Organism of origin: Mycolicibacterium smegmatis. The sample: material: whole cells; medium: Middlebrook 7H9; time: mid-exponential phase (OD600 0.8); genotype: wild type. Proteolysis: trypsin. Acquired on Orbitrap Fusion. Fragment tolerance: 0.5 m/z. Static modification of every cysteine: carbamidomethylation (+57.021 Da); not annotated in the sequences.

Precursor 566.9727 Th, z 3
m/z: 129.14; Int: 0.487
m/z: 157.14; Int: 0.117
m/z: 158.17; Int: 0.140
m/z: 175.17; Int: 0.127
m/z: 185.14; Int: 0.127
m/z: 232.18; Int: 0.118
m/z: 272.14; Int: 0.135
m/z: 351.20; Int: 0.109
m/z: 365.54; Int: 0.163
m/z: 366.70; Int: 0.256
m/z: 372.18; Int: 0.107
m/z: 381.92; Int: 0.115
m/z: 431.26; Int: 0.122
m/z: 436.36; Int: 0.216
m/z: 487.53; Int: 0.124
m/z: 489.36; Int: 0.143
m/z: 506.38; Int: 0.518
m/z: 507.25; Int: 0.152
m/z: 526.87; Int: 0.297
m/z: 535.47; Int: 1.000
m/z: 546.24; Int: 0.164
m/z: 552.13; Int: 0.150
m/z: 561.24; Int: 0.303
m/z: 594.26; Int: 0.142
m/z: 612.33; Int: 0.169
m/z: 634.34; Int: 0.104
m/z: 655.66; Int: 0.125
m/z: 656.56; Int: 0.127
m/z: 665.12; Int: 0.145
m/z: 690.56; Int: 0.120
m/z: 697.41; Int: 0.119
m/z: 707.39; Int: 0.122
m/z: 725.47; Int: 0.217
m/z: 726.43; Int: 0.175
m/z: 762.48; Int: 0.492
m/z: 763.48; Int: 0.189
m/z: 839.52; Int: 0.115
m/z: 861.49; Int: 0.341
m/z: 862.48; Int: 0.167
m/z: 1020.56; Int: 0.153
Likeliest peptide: HTGGSDGLLVGAKPHPR, 99%
Mods: none
Precursor mass error: +0.1 ppm
Matched intensity: 46%
Precursor neutral mass: 1697.896 Da
Order not shown by the fragments: H1-G7, G11-A12, P14-H15
Labelled peaks: 157.14 = y1-H2O | 158.17 = y1-NH3 | 175.17 = y1 | 272.14 = y2 | 381.92 = y7++ | 431.26 = y8++ or b14+++ | 506.38 = y4 | 507.25 = y4 13C | 561.24 = prec-H2O+++ | 594.26 = b7-H2O | 612.33 = b7 | 634.34 = y5 | 665.12 = y13-H2O++ | 707.39 = b8-H2O | 725.47 = b8 | 762.48 = y7 | 763.48 = y7 13C | 861.49 = y8 | 862.48 = y8 13C